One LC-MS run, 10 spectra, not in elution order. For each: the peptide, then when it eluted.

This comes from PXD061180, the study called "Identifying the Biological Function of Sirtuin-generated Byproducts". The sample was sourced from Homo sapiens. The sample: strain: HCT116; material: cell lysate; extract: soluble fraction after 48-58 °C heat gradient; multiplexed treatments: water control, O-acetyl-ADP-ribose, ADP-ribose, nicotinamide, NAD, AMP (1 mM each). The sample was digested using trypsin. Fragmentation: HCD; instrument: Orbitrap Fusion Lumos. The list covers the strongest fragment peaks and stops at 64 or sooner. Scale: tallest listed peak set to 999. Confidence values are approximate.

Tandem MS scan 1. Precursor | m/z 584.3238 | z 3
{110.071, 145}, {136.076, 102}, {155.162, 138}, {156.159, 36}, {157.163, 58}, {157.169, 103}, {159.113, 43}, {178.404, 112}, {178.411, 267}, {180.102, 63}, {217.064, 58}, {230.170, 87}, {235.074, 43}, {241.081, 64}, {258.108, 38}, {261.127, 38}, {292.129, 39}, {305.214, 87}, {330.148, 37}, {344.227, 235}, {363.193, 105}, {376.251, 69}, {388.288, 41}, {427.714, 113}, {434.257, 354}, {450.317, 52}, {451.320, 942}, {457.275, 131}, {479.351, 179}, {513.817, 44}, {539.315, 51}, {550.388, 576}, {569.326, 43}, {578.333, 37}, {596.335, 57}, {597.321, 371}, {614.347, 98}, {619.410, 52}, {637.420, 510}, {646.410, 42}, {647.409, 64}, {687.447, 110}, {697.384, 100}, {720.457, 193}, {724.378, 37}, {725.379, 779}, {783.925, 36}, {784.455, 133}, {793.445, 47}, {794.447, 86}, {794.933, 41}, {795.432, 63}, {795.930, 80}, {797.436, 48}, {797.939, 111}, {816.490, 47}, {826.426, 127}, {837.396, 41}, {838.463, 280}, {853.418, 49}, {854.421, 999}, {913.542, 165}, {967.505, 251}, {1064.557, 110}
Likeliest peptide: (tmtpro)-EYQELM(ox)SVK(tmtpro) (secure)
Peaks accounted for: 451.320 y1, 550.388 y2, 637.420 y3, 784.455 y4, 434.257 b1, 597.321 b2, 725.379 b3, 854.421 b4, 967.505 b5, 619.410 y3-H2O, 720.457 y4-CH4SO, 837.396 b4-NH3, 569.326 a2, 697.384 a3, 826.426 a4, 217.064 int. M(ox)S-H2O, 235.074 int. M(ox)S, 258.108 int. QE, 261.127 int. LM(ox), 292.129 int. YQ, 136.076 immonium Y, 305.214 intact tag
Retention time: 29.2 min

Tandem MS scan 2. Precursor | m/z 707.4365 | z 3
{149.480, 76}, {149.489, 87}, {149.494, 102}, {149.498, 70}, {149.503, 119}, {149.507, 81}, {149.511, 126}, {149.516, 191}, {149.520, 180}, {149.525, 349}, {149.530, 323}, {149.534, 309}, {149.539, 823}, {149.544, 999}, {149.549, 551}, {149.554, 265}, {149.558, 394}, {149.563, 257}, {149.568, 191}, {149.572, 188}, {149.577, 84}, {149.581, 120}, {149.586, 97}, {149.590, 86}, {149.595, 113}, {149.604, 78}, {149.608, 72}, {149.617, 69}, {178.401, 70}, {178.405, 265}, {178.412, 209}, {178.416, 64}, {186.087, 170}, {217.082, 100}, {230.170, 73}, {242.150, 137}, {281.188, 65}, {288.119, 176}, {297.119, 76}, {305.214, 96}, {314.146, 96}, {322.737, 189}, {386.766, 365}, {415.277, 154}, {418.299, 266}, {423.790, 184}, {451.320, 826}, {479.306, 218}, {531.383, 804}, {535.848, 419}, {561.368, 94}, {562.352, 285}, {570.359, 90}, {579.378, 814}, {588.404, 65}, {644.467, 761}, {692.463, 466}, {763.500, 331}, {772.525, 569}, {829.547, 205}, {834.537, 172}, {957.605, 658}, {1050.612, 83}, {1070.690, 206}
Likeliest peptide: (tmtpro)-LILQGQLSEAALQK(tmtpro) (secure)
Peaks accounted for: 451.320 y1, 579.378 y2, 692.463 y3, 763.500 y4, 834.537 y5, 1050.612 y7, 418.299 b1, 531.383 b2, 644.467 b3, 772.525 b4, 829.547 b5, 957.605 b6, 1070.690 b7, 561.368 y2-H2O, 562.352 y2-NH3, 288.119 int. SEA, 314.146 int. QGQ, 305.214 intact tag
Retention time: 76.7 min

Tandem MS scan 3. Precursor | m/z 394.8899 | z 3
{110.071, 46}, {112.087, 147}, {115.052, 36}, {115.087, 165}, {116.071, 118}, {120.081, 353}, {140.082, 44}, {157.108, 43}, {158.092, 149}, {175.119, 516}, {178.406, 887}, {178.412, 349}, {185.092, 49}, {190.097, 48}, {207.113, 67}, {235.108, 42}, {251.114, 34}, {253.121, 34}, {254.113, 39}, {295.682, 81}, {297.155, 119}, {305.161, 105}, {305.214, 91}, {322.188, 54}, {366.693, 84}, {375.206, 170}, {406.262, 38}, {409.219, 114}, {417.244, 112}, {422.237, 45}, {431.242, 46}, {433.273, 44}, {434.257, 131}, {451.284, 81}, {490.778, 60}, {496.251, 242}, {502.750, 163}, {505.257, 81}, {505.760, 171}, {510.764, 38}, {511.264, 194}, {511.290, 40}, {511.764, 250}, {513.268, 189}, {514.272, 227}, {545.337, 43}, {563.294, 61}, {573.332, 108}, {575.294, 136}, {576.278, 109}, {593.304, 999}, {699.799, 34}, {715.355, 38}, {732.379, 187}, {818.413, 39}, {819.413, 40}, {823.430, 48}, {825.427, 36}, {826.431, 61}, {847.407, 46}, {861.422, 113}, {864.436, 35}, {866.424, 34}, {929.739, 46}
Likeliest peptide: (tmtpro)-ERPSSFR (secure)
Peaks accounted for: 175.119 y1, 322.188 y2, 409.219 y3, 496.251 y4, 593.304 y5, 297.155 y5(2+), 375.206 y6(2+), 434.257 b1, 295.682 b2(2+), 431.242 b5(2+), 157.108 y1-H2O, 158.092 y1-NH3, 305.161 y2-NH3, 575.294 y5-H2O, 576.278 y5-NH3, 732.379 y6-NH3, 366.693 y6-NH3(2+), 573.332 b2-NH3, 422.237 b5-H2O(2+), 406.262 a1, 185.092 int. PS, 207.113 int. SF-CO, 235.108 int. SF, 112.087 immonium R-NH3, 120.081 immonium F, 305.214 intact tag
Retention time: 9.4 min

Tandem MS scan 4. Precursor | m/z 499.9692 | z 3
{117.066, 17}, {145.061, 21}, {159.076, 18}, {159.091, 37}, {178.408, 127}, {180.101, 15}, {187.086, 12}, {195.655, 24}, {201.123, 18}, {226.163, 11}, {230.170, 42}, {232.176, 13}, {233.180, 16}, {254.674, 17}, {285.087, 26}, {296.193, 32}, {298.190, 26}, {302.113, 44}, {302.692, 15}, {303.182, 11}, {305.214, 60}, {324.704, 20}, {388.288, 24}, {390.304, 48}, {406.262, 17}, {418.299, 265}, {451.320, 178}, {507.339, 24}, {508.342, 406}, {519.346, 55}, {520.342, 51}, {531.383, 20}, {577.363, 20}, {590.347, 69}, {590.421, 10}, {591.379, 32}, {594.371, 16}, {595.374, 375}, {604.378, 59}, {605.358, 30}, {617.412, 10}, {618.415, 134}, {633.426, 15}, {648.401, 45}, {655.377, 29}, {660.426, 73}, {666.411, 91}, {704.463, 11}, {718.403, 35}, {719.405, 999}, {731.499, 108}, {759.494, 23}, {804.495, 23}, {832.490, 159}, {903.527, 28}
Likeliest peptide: (tmtpro)-IWDLASGK(tmtpro) (secure)
Peaks accounted for: 451.320 y1, 226.163 y1(2+), 508.342 y2, 254.674 y2(2+), 595.374 y3, 298.190 y3(2+), 666.411 y4, 418.299 b1, 604.378 b2, 719.405 b3, 832.490 b4, 903.527 b5, 577.363 y3-H2O, 648.401 y4-H2O, 324.704 y4-H2O(2+), 390.304 a1, 804.495 a4, 117.066 int. SG-CO, 145.061 int. SG, 159.076 int. AS, 302.113 int. WD, 159.091 immonium W, 305.214 intact tag
Retention time: 65.8 min

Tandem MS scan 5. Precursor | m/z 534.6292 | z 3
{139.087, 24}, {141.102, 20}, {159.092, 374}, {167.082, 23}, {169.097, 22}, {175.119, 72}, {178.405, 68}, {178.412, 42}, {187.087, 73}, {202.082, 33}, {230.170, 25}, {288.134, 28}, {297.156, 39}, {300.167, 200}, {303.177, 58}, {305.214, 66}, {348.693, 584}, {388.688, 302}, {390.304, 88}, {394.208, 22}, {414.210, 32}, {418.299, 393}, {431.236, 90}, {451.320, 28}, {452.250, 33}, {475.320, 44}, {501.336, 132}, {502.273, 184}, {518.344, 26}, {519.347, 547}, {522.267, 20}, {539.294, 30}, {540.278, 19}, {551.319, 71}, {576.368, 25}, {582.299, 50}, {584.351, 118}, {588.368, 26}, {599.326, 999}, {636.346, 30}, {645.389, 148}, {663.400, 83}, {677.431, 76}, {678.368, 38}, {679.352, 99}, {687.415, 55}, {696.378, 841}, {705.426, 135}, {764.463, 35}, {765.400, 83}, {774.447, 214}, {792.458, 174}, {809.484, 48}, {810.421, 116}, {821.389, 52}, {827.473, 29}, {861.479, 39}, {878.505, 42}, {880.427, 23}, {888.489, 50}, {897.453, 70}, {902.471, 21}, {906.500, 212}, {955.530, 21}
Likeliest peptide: (tmtpro)-ITWSNPPAQGAR (secure)
Peaks accounted for: 175.119 y1, 303.177 y3, 431.236 y4, 502.273 y5, 599.326 y6, 300.167 y6(2+), 696.378 y7, 348.693 y7(2+), 810.421 y8, 897.453 y9, 418.299 b1, 519.347 b2, 705.426 b3, 792.458 b4, 906.500 b5, 414.210 y4-NH3, 582.299 y6-NH3, 679.352 y7-NH3, 880.427 y9-NH3, 501.336 b2-H2O, 687.415 b3-H2O, 774.447 b4-H2O, 888.489 b5-H2O, 390.304 a1, 677.431 a3, 764.463 a4, 878.505 a5, 141.102 int. PA-CO, 169.097 int. PA, 202.082 int. SN, 288.134 int. TW, 297.156 int. PAQ, 394.208 int. PPAQ, 522.267 int. PPAQGA, 159.092 immonium W, 305.214 intact tag
Retention time: 26.3 min

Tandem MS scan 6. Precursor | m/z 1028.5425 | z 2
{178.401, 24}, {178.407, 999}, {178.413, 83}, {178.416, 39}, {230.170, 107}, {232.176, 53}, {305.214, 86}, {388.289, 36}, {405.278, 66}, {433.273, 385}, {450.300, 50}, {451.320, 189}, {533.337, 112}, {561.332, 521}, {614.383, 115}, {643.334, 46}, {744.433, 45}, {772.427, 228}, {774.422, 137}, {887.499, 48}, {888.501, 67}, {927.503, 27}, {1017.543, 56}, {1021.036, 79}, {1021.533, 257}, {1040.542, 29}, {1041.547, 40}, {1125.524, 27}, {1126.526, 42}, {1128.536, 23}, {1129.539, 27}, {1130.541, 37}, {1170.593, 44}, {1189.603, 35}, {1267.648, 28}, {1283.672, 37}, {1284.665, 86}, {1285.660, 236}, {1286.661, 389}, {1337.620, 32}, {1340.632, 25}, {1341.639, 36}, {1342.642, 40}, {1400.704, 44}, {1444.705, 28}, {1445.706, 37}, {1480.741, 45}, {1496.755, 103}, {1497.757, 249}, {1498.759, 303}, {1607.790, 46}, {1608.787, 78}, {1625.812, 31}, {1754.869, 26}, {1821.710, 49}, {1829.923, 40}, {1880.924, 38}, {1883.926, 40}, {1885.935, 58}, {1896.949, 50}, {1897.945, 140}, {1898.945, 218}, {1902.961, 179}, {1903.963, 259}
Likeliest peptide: (tmtpro)-QQPNPGNELC(cam)YK(tmtpro) (secure)
Peaks accounted for: 451.320 y1, 614.383 y2, 887.499 y4, 1284.665 y8, 433.273 b1, 561.332 b2, 772.427 b4, 1040.542 b7, 405.278 a1, 533.337 a2, 744.433 a4, 305.214 intact tag
Retention time: 22.3 min

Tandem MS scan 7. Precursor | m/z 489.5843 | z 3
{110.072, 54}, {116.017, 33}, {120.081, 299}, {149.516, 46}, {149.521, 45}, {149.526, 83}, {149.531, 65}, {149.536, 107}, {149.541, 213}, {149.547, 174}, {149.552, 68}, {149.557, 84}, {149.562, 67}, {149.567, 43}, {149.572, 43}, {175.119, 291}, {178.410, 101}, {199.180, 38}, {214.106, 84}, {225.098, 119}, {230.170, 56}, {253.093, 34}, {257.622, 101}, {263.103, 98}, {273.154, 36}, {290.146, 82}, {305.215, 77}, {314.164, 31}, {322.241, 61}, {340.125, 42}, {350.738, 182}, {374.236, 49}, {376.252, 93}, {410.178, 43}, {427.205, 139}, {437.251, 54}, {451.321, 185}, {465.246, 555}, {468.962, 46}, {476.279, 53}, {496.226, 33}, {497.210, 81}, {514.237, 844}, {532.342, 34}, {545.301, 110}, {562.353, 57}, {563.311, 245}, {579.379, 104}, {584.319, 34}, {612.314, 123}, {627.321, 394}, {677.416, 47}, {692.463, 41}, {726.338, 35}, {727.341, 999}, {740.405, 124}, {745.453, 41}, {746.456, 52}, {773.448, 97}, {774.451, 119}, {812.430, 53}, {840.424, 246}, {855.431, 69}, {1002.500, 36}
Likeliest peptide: (tmtpro)-C(cam)FDLISHDR (secure)
Peaks accounted for: 175.119 y1, 290.146 y2, 427.205 y3, 214.106 y3(2+), 514.237 y4, 257.622 y4(2+), 627.321 y5, 314.164 y5(2+), 740.405 y6, 855.431 y7, 1002.500 y8, 465.246 b1, 612.314 b2, 727.341 b3, 840.424 b4, 410.178 y3-NH3, 496.226 y4-H2O, 497.210 y4-NH3, 437.251 a1, 584.319 a2, 812.430 a4, 225.098 int. SH, 253.093 int. HD, 263.103 int. FD, 340.125 int. SHD, 110.072 immonium H, 120.081 immonium F, 305.215 intact tag
Retention time: 27.8 min

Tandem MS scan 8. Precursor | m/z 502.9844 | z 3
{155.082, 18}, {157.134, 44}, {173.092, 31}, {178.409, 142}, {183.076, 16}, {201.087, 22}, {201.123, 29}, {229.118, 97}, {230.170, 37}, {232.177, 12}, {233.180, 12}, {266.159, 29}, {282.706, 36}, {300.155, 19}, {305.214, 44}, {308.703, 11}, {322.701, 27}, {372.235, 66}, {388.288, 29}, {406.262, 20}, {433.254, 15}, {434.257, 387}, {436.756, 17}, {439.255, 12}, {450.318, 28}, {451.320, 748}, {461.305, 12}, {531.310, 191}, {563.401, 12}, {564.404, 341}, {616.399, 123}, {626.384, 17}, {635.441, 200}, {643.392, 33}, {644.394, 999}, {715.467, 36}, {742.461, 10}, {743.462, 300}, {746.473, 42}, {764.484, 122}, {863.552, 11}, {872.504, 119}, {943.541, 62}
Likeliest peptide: (tmtpro)-EPLVEALK(tmtpro) (secure)
Peaks accounted for: 451.320 y1, 564.404 y2, 282.706 y2(2+), 635.441 y3, 764.484 y4, 863.552 y5, 434.257 b1, 531.310 b2, 644.394 b3, 743.462 b4, 872.504 b5, 943.541 b6, 746.473 y4-H2O, 626.384 b3-H2O, 406.262 a1, 616.399 a3, 715.467 a4, 173.092 int. EA-CO, 183.076 int. EA-H2O, 201.087 int. EA, 201.123 int. VE-CO, 229.118 int. VE, 300.155 int. VEA, 439.255 int. PLVE, 305.214 intact tag
Retention time: 56.6 min

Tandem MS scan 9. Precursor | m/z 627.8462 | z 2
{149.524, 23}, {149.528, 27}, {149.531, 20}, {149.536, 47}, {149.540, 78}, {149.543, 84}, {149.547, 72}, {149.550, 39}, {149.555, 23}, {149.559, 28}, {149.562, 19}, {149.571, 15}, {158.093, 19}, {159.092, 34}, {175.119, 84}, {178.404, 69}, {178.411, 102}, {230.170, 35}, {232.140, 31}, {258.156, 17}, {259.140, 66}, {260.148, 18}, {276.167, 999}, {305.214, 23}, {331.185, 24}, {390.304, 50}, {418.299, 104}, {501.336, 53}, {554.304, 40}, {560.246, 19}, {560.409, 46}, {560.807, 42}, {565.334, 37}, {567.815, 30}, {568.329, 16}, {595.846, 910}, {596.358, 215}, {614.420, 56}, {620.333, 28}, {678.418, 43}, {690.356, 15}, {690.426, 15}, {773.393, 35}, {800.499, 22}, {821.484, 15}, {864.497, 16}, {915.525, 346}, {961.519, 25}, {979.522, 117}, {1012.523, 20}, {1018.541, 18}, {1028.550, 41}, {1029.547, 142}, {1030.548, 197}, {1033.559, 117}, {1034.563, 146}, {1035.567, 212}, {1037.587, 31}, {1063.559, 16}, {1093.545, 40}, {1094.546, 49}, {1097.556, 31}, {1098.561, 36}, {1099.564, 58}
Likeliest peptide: (tmtpro)-LM(ox)IWDTR (secure)
Peaks accounted for: 175.119 y1, 276.167 y2, 690.356 y5, 418.299 b1, 565.334 b2, 678.418 b3, 864.497 b4, 979.522 b5, 158.093 y1-NH3, 258.156 y2-H2O, 259.140 y2-NH3, 560.246 y4-NH3, 773.393 y6-CH4SO, 501.336 b2-CH4SO, 614.420 b3-CH4SO, 800.499 b4-CH4SO, 915.525 b5-CH4SO, 961.519 b5-H2O, 390.304 a1, 595.846 p-CH4SO(2+), 159.092 immonium W, 305.214 intact tag
Retention time: 45.4 min

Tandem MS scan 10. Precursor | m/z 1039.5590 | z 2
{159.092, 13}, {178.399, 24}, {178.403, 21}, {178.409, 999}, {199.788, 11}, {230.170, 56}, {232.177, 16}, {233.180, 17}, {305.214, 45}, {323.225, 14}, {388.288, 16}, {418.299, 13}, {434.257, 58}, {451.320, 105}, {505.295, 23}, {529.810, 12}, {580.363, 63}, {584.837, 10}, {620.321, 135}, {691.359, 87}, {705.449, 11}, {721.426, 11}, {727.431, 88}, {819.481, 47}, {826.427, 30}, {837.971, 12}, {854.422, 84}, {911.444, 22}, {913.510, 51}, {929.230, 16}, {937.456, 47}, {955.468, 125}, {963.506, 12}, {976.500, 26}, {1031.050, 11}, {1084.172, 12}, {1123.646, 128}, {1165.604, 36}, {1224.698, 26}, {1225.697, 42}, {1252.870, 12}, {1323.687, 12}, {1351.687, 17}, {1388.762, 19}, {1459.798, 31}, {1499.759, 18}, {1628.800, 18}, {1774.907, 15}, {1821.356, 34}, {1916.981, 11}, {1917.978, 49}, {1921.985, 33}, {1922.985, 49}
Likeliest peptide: (tmtpro)-EADAYTPLWFEK(tmtpro) (secure)
Peaks accounted for: 451.320 y1, 580.363 y2, 727.431 y3, 913.510 y4, 1123.646 y6, 1224.698 y7, 434.257 b1, 505.295 b2, 620.321 b3, 691.359 b4, 854.422 b5, 955.468 b6, 1165.604 b8, 1351.687 b9, 937.456 b6-H2O, 826.427 a5, 1323.687 a9, 1031.050 p-NH3(2+), 159.092 immonium W, 305.214 intact tag
Retention time: 76.9 min